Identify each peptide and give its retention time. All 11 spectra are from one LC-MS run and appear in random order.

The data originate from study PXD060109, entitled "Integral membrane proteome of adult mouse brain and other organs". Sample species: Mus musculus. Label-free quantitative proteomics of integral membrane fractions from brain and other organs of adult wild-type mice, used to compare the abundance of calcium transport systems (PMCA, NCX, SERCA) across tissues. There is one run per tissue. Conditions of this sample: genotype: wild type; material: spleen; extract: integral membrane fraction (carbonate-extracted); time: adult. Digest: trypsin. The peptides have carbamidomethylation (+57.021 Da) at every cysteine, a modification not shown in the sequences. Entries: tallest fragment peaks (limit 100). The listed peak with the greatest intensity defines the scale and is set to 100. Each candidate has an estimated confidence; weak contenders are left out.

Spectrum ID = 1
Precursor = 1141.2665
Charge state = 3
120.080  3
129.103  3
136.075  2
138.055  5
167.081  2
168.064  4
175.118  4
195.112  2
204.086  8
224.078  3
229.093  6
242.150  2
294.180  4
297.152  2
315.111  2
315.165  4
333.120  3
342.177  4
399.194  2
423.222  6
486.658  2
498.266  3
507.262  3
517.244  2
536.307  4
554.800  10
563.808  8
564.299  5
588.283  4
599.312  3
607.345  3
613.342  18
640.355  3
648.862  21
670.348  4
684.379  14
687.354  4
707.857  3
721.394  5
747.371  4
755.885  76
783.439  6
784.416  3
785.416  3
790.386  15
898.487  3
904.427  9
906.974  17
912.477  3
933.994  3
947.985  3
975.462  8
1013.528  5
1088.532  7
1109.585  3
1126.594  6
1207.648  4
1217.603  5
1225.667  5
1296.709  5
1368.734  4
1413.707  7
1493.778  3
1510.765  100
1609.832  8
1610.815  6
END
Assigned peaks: 120.08 -> F immonium, 175.12 -> y1, 195.11 -> int(PP), 229.09 -> b2, 242.15 -> int(VAA), 294.18 -> int(VPP), 315.11 -> int(MSN-H2O), 315.17 -> int(SNL), 333.12 -> int(MSN), 342.18 -> b3, 423.22 -> int(PPVE), 498.27 -> b9-H2O^2, 507.26 -> b9^2, 536.31 -> int(PPVEL), 554.80 -> b10-H2O^2, 563.81 -> b10^2, 599.31 -> b5, 607.35 -> int(PPVELA), 613.34 -> b11^2, 640.36 -> b12-NH3^2, 648.86 -> b12^2, 670.35 -> b6, 684.38 -> b13^2, 747.37 -> y13-NH3^2, 755.89 -> y13^2, 783.44 -> b7, 784.42 -> b15-H2O^2, 790.39 -> y6, 904.43 -> y7, 906.97 -> b17^2, 912.48 -> b8, 947.99 -> b18-NH3^2, 975.46 -> y8, 1013.53 -> b9, 1088.53 -> y9, 1109.59 -> b10-NH3, 1126.59 -> b10, 1207.65 -> b11-H2O, 1217.60 -> y10, 1225.67 -> b11, 1296.71 -> b12, 1413.71 -> y12, 1510.77 -> y13, 1609.83 -> y14
First choice: NNLKEAIETIVAAMSNLVPPVELANPENQFR, probability 99%
Retention time: 150.7 min

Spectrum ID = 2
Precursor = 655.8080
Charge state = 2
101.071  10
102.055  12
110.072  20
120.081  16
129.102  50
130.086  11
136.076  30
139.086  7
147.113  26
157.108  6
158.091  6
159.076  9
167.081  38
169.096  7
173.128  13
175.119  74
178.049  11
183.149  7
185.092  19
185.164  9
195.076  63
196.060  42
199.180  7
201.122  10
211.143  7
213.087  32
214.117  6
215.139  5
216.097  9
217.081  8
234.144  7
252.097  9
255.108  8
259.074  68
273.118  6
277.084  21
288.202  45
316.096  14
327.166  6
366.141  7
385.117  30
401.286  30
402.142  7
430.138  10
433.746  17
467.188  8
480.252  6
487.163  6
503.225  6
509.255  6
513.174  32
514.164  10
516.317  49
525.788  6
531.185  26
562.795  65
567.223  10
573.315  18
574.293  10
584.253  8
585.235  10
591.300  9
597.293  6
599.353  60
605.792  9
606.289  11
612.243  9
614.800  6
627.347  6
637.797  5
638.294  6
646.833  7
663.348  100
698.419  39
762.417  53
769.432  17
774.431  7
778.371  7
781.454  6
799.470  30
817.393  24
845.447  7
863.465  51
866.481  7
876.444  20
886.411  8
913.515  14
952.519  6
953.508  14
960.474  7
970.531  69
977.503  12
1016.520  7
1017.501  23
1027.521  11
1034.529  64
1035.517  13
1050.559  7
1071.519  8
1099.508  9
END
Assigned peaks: 102.06 -> a1, 157.11 -> y1-H2O, 158.09 -> y1-NH3, 175.12 -> y1, 213.09 -> b2-CH4SO, 255.11 -> int(GNT-H2O), 259.07 -> b2-H2O, 273.12 -> int(GNT), 277.08 -> b2, 288.20 -> y2, 316.10 -> b3-H2O, 401.29 -> y3, 430.14 -> b4-H2O, 480.25 -> y8-H2O^2, 509.26 -> y9-NH3^2, 516.32 -> y4, 531.19 -> b5-H2O, 599.35 -> y5-CH4SO, 663.35 -> y5, 698.42 -> y6-CH4SO, 762.42 -> y6, 799.47 -> y7-CH4SO, 845.45 -> y7-H2O, 863.47 -> y7, 913.52 -> y8-CH4SO, 960.47 -> y8-NH3, 970.53 -> y9-CH4SO, 977.50 -> y8, 1016.52 -> y9-H2O, 1017.50 -> y9-NH3, 1034.53 -> y9
First choice: EM(+15.99)GNTVM(+15.99)DIIR, probability 99%
Retention time: 69.9 min

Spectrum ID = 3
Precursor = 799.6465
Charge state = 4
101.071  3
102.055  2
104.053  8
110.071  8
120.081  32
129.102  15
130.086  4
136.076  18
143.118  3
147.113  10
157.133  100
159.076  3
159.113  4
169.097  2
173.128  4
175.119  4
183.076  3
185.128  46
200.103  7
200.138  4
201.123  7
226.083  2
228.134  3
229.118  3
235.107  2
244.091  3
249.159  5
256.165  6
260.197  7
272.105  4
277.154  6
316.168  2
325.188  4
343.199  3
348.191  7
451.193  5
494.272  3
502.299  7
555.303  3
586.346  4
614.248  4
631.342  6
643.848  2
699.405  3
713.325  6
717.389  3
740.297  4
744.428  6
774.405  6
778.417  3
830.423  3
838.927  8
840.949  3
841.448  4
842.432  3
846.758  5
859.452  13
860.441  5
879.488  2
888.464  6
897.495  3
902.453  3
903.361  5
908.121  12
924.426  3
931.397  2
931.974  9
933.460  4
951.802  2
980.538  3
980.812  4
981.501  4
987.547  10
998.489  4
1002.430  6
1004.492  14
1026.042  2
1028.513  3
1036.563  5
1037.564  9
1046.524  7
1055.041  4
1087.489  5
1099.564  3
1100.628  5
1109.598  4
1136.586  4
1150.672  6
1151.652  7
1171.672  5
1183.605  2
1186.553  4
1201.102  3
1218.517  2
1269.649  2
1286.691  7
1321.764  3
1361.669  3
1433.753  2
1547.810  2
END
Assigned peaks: 101.07 -> Q immonium, 102.06 -> E immonium, 104.05 -> M immonium, 110.07 -> H immonium, 120.08 -> F immonium, 129.10 -> y1-H2O, 130.09 -> y1-NH3, 136.08 -> Y immonium, 147.11 -> y1, 157.13 -> a2, 159.08 -> int(AS), 185.13 -> b2, 201.12 -> int(VE-CO), 226.08 -> int(EN-H2O), 229.12 -> int(VE), 235.11 -> int(FS), 244.09 -> int(EN), 256.17 -> b3, 260.20 -> y2, 316.17 -> y5^2, 325.19 -> b4-H2O, 343.20 -> b4, 451.19 -> int(PSHE), 494.27 -> y8^2, 502.30 -> y4, 586.35 -> y10^2, 631.34 -> y5, 643.85 -> y11^2, 713.33 -> int(PSHEYV), 717.39 -> y12^2, 744.43 -> y6, 774.41 -> y13^2, 830.42 -> y14-NH3^2, 838.93 -> y14^2, 841.45 -> y7-H2O, 842.43 -> y7-NH3, 846.76 -> y21^3, 859.45 -> y7, 888.46 -> y15^2, 908.12 -> y23^3, 924.43 -> b9, 931.97 -> y16^2, 951.80 -> y24^3, 980.81 -> y25^3, 987.55 -> y8, 1004.49 -> y26^3, 1046.52 -> y18-NH3^2, 1055.04 -> y18^2, 1087.49 -> b10, 1100.63 -> y9, 1136.59 -> y19^2, 1171.67 -> y10, 1186.55 -> b11, 1201.10 -> y20^2, 1269.65 -> y21^2, 1286.69 -> y11, 1361.67 -> y23^2, 1433.75 -> y12, 1547.81 -> y13
First choice: AIASMPSHEYVFSVENFDALKDIENQLK, probability 99%
Retention time: 135.0 min

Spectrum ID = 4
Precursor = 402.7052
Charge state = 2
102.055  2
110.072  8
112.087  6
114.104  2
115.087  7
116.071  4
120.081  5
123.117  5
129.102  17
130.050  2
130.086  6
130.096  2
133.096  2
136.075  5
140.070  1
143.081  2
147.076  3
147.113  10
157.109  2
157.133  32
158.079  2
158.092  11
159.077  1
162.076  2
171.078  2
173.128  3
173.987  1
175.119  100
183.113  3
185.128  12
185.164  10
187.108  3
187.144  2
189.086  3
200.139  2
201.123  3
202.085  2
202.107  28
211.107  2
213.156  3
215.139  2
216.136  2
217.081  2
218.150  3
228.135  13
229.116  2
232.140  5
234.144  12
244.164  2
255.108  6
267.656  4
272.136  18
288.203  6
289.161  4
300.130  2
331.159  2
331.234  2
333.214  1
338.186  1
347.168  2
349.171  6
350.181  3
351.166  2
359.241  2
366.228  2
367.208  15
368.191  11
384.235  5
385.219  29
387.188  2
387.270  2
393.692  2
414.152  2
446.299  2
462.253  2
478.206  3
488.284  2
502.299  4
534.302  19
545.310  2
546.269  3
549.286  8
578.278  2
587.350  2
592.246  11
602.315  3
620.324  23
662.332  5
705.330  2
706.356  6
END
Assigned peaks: 112.09 -> R-NH3 immonium, 157.11 -> y1-H2O, 158.09 -> y1-NH3, 175.12 -> y1, 185.16 -> a2, 213.16 -> b2, 232.14 -> y2, 347.17 -> y3, 393.69 -> p-H2O^2, 478.21 -> y4, 592.25 -> y5, 705.33 -> y6
First choice: VINMDGR, probability 99%
Retention time: 39.1 min

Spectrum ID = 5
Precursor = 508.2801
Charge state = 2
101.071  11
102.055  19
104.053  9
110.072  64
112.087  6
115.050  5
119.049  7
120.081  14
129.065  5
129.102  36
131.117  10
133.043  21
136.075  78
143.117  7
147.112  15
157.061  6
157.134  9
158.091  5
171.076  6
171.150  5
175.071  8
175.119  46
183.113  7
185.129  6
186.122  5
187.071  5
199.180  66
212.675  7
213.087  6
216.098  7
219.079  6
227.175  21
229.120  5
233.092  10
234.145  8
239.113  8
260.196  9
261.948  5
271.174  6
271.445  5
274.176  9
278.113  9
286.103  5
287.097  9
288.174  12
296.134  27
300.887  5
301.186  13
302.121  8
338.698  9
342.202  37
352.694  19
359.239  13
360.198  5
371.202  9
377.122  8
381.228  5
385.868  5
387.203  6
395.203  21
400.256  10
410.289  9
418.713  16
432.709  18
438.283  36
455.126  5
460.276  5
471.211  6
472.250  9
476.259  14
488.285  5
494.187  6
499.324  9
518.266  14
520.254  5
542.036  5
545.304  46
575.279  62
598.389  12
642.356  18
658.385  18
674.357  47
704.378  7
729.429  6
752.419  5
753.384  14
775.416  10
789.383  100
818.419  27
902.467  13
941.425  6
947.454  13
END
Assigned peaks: 101.07 -> Q immonium, 112.09 -> R-NH3 immonium, 158.09 -> y1-NH3, 175.12 -> y1, 199.18 -> a2, 216.10 -> int(GGT), 227.18 -> b2, 342.20 -> b3, 360.20 -> y3, 518.27 -> y5, 674.36 -> y7, 789.38 -> y8, 902.47 -> y9
First choice: LLDVGGTGQR, probability 99%
Retention time: 55.3 min

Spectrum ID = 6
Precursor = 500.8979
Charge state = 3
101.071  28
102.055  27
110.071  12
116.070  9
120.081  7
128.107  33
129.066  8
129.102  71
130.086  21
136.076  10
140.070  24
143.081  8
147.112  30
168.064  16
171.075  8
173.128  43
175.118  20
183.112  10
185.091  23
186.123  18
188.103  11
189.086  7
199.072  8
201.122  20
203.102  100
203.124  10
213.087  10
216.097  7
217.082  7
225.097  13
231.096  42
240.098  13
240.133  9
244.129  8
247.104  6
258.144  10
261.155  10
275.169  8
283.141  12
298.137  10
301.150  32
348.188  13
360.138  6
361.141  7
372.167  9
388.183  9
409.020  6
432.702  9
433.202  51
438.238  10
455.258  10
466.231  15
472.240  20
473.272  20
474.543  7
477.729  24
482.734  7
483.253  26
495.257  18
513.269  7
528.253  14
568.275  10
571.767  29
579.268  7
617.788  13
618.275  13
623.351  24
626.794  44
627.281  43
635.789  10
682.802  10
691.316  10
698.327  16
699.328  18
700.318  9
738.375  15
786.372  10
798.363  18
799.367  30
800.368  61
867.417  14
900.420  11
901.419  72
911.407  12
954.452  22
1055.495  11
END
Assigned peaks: 101.07 -> Q immonium, 102.06 -> E immonium, 120.08 -> F immonium, 129.10 -> y1-H2O, 130.09 -> y1-NH3, 147.11 -> y1, 203.10 -> a2, 213.09 -> b2-H2O, 231.10 -> b2, 244.13 -> y2-NH3, 261.16 -> y2, 348.19 -> y3, 477.73 -> y8^2, 495.26 -> y4, 528.25 -> y9^2, 571.77 -> y10^2, 623.35 -> y5, 626.79 -> y11-H2O^2, 627.28 -> y11-NH3^2, 691.32 -> y12-H2O^2, 700.32 -> y12^2, 738.38 -> y6, 867.42 -> y7, 954.45 -> y8, 1055.50 -> y9
First choice: TEQSTSEDKFSNK, probability 99%
Retention time: 26.3 min

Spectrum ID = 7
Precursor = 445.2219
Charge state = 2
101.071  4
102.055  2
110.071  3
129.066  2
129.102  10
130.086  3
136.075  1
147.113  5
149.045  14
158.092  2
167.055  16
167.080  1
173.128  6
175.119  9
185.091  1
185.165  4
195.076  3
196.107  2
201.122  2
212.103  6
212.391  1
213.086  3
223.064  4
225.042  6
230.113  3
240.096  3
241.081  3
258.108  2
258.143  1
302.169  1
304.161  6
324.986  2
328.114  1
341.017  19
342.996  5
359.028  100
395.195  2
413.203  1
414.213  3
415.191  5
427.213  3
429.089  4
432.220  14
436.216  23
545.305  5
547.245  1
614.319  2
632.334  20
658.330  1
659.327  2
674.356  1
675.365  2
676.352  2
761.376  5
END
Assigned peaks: 101.07 -> a1, 102.06 -> E immonium, 158.09 -> y1-NH3, 175.12 -> y1, 230.11 -> a2, 240.10 -> b2-H2O, 241.08 -> b2-NH3, 258.11 -> b2, 304.16 -> y2, 328.11 -> b3-NH3, 414.21 -> y3-H2O, 415.19 -> y3-NH3, 432.22 -> y3, 436.22 -> p-H2O^2, 545.31 -> y4, 614.32 -> y5-H2O, 632.33 -> y5, 761.38 -> y6
First choice: QESLQER, probability 99%
Retention time: 23.5 min

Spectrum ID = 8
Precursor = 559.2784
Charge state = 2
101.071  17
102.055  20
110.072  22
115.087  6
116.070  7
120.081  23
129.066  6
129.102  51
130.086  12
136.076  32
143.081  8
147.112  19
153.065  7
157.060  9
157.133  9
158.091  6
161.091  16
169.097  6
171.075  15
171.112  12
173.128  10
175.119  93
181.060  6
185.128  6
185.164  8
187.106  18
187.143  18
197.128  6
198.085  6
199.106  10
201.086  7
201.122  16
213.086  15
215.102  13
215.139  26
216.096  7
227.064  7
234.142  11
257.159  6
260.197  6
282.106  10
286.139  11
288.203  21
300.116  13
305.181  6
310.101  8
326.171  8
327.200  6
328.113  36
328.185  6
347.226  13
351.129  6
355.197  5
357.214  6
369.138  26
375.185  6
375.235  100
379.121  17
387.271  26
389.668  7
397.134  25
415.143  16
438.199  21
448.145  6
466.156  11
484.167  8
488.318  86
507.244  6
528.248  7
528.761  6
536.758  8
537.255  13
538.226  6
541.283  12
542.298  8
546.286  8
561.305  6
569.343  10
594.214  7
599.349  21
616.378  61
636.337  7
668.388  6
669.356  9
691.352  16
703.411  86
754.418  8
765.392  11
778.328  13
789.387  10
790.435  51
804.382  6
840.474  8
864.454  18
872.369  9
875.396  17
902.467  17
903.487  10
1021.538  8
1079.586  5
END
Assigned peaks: 101.07 -> Q immonium, 158.09 -> y1-NH3, 175.12 -> y1, 227.06 -> b2, 288.20 -> y2, 300.12 -> a3, 310.10 -> b3-H2O, 328.11 -> b3, 375.24 -> y3, 397.13 -> b4-H2O, 415.14 -> b4, 484.17 -> b5-H2O, 488.32 -> y4, 599.35 -> y5-NH3, 616.38 -> y5, 703.41 -> y6, 790.44 -> y7
First choice: (-17.03)-QDTSSQLSLR, probability 99%
Retention time: 66.1 min

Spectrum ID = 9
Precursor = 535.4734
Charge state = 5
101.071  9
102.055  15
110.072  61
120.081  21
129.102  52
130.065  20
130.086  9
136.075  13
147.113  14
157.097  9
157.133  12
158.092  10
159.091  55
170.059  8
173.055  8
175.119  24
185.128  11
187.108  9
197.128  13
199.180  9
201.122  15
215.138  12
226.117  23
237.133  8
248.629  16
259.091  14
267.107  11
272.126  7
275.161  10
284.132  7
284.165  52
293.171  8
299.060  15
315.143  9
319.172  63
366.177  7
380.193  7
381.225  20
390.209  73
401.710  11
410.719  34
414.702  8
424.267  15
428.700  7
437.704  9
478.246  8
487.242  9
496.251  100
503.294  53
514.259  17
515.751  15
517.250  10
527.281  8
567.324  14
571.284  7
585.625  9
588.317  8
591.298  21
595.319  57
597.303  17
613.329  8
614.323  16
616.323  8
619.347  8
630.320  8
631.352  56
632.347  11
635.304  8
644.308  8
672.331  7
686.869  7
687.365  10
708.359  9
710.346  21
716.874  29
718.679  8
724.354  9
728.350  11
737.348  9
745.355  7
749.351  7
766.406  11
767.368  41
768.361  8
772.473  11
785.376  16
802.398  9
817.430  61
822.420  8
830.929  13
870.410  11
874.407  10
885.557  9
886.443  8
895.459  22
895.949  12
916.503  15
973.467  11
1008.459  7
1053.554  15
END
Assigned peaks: 101.07 -> Q immonium, 102.06 -> a1, 110.07 -> H immonium, 129.10 -> int(GV-CO), 157.10 -> int(GV), 157.13 -> int(LA-CO), 158.09 -> y1-NH3, 159.09 -> W immonium, 173.06 -> int(DG), 175.12 -> y1, 185.13 -> int(LA), 215.14 -> a2, 237.13 -> int(VH), 248.63 -> b4-H2O^2, 259.09 -> int(EE), 267.11 -> int(HE), 272.13 -> int(VDG), 315.14 -> int(WQ), 319.17 -> y3, 366.18 -> int(EVH), 380.19 -> int(HEL), 381.23 -> b3-H2O, 390.21 -> y4, 478.25 -> y12^3, 496.25 -> b4-H2O, 503.29 -> y5, 514.26 -> b4, 517.25 -> int(HELH), 527.28 -> y9^2, 595.32 -> b5-H2O, 597.30 -> y15^3, 613.33 -> b5, 614.32 -> y6-NH3, 630.32 -> y16^3, 631.35 -> y6, 708.36 -> y12-NH3^2, 710.35 -> b6-H2O, 716.87 -> y12^2, 724.35 -> b18^3, 728.35 -> b6, 745.36 -> b13-H2O^2, 766.41 -> y13^2, 767.37 -> b7-H2O, 768.36 -> b7-NH3, 785.38 -> b7, 817.43 -> y7, 822.42 -> y14-NH3^2, 830.93 -> y14^2, 870.41 -> b15-H2O^2, 886.44 -> y15-H2O^2, 895.46 -> y15^2, 916.50 -> y8, 1053.55 -> y9
First choice: ELRDVDGVEEVHELHVWQLAGSR, probability 99%
Retention time: 108.3 min

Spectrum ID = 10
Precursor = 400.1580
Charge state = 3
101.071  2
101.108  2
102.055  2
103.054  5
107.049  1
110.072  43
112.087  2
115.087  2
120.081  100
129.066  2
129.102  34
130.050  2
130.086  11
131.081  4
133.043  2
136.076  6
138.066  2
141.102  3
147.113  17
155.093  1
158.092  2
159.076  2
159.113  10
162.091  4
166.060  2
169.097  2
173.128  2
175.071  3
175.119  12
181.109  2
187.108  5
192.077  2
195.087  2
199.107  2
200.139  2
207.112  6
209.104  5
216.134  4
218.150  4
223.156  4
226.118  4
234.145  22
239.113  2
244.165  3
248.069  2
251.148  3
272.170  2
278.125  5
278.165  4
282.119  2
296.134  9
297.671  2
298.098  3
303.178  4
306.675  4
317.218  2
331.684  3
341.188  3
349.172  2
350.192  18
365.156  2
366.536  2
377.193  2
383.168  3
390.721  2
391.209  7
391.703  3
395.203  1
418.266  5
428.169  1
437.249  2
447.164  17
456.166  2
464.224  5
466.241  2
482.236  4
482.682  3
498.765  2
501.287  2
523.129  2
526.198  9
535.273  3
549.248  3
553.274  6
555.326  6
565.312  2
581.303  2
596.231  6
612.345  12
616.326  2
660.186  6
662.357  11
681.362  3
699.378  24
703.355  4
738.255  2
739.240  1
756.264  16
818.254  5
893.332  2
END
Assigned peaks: 101.11 -> K immonium, 110.07 -> H immonium, 120.08 -> F immonium, 129.10 -> y1-H2O, 130.09 -> y1-NH3, 131.08 -> int(SA-CO), 133.04 -> C(cam) immonium, 147.11 -> y1, 159.08 -> int(SA), 181.11 -> int(AH-CO), 207.11 -> a2, 209.10 -> int(AH), 216.13 -> y2-H2O, 234.15 -> y2, 248.07 -> int(CS), 278.13 -> int(SAH-H2O), 296.13 -> int(SAH), 298.10 -> int(HC), 349.17 -> y3, 447.16 -> y7^2, 456.17 -> int(SAHC), 482.68 -> y8^2, 523.13 -> int(CSCD), 526.20 -> y9^2, 596.23 -> y5, 738.26 -> y6-H2O, 739.24 -> y6-NH3, 756.26 -> y6, 893.33 -> y7
First choice: FSAHCSCDSK, probability 99%
Retention time: 20.9 min

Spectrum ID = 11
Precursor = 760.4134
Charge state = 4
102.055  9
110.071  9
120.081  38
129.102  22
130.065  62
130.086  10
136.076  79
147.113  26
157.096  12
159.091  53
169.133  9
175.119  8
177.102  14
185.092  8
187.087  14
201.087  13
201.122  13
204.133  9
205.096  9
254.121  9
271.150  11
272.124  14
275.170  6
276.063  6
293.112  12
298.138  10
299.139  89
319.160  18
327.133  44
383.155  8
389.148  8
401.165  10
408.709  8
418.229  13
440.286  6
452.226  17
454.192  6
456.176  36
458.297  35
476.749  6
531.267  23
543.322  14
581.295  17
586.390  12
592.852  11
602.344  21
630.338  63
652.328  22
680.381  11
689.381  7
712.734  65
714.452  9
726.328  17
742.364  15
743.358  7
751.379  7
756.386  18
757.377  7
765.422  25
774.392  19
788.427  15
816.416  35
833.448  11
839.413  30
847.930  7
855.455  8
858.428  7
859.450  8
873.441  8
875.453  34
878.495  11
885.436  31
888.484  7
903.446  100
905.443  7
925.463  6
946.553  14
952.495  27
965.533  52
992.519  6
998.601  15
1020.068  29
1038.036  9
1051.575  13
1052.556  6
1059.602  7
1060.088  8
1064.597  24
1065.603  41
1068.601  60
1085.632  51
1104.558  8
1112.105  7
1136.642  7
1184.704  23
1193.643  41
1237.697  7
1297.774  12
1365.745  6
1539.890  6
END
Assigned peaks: 102.06 -> E immonium, 129.10 -> y1-H2O, 130.09 -> y1-NH3, 136.08 -> Y immonium, 147.11 -> y1, 157.10 -> int(SP-CO), 159.09 -> W immonium, 185.09 -> int(SP), 254.12 -> b2-NH3, 271.15 -> b2, 401.17 -> int(PSES), 408.71 -> b6^2, 440.29 -> y4-H2O, 452.23 -> b7^2, 458.30 -> y4, 531.27 -> b4, 543.32 -> y10^2, 586.39 -> y5, 592.85 -> y11^2, 602.34 -> a5, 630.34 -> b5, 680.38 -> y19^3, 712.73 -> y20^3, 714.45 -> y6, 816.42 -> b6, 875.45 -> a7, 885.44 -> b7-H2O, 903.45 -> b7, 998.60 -> y9, 1020.07 -> y19^2, 1059.60 -> y20-H2O^2, 1060.09 -> y20-NH3^2, 1068.60 -> y20^2, 1085.63 -> y10, 1112.11 -> y21^2, 1184.70 -> y11, 1297.77 -> y12, 1539.89 -> y14
First choice: NRPYVWSPPSESVELLVSGNLQKPTIK, probability 99%
Retention time: 123.8 min